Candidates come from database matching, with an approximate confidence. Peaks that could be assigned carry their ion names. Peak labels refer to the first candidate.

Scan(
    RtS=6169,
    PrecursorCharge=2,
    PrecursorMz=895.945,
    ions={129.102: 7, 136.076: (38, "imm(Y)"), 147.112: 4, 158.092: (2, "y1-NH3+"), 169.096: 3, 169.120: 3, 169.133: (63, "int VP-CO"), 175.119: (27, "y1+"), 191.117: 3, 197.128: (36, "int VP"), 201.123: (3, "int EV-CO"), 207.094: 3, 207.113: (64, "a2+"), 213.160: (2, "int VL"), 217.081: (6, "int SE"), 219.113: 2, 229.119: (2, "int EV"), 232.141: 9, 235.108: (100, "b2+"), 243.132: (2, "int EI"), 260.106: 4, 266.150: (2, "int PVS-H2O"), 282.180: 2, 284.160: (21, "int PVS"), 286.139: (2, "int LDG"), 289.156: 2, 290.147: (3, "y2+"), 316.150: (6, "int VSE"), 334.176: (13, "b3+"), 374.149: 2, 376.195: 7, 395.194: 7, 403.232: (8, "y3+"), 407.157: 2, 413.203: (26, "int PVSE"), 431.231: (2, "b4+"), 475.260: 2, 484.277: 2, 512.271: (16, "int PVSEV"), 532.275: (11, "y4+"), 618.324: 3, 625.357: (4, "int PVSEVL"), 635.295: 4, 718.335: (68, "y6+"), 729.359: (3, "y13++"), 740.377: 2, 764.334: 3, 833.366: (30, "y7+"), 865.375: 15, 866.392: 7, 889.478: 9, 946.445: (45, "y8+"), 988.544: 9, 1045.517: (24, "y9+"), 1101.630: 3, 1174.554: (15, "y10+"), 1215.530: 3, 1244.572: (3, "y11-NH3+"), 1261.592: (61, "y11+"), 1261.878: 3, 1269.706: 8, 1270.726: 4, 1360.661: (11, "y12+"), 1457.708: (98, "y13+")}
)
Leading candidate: AYVPVSEVLDGEEIDR, 99%
Formula: C78H123N19O29 | Theoretical neutral mass: 1789.8734 Da | Bond coverage: 13 of 15 | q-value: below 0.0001

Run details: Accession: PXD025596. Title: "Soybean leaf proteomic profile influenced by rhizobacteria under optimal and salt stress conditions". Origin (species): Glycine max. Sample conditions: material: leaf; setting: growth chamber, vermiculite; time: 28 days after planting. Enzymatic digestion was performed using trypsin. The instrument used was Q Exactive HF.